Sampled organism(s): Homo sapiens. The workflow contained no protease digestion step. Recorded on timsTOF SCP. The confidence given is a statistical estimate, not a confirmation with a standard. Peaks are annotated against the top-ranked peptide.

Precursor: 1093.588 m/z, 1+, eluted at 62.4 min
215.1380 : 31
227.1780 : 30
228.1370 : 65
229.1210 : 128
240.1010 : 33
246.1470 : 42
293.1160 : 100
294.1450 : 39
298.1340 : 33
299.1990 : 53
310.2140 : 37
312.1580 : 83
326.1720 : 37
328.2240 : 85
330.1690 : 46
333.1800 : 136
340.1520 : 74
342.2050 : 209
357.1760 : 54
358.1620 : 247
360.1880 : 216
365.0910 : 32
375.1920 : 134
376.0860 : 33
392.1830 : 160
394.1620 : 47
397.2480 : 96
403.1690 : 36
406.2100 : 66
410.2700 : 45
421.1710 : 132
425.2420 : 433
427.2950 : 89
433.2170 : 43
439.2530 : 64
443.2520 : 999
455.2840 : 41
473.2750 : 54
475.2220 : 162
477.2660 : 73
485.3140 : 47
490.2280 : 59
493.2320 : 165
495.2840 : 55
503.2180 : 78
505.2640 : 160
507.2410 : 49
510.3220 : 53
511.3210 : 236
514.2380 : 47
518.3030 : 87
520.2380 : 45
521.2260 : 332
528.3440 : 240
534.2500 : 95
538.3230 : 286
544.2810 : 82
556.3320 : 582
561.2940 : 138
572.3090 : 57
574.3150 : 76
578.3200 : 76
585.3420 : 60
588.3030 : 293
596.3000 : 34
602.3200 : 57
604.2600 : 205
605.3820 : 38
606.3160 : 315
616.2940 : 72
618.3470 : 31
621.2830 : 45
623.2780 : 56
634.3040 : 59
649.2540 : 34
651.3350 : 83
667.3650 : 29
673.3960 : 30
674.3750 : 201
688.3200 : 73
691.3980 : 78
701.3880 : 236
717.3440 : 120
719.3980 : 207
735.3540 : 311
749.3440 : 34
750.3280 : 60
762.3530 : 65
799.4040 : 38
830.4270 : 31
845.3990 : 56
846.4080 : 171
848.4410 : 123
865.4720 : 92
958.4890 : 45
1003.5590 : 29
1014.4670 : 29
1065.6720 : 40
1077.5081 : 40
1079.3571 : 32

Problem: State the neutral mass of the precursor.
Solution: It is 1092.581 Da, since (m/z − 1.00728) × 1 gives that value.

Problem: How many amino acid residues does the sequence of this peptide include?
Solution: Residue count: 9.

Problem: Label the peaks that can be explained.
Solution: 246.1470 (y2 +QV), 375.1920 (y3 +E), 651.3350 (y5 +LY), 215.1380 (b2 +TL), 328.2240 (b3 +I), 443.2520 (b4 +D), 556.3320 (b5 +L), 719.3980 (b6 +Y), 848.4410 (b7 +E), 228.1370 (y2-H2O), 357.1760 (y3-H2O), 520.2380 (y4-H2O), 521.2260 (y4-NH3), 634.3040 (y5-NH3), 749.3440 (y6-NH3), 425.2420 (b4-H2O), 538.3230 (b5-H2O), 701.3880 (b6-H2O), 830.4270 (b7-H2O), 958.4890 (b8-H2O), 528.3440 (a5), 691.3980 (a6), 342.2050 (int. LID), 392.1830 (int. DLY), 421.1710 (int. YEQ), 455.2840 (int. LIDL), 505.2640 (int. IDLY), 534.2500 (int. LYEQ)

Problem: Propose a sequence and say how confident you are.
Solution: TLIDLYEQV
Conf.: very high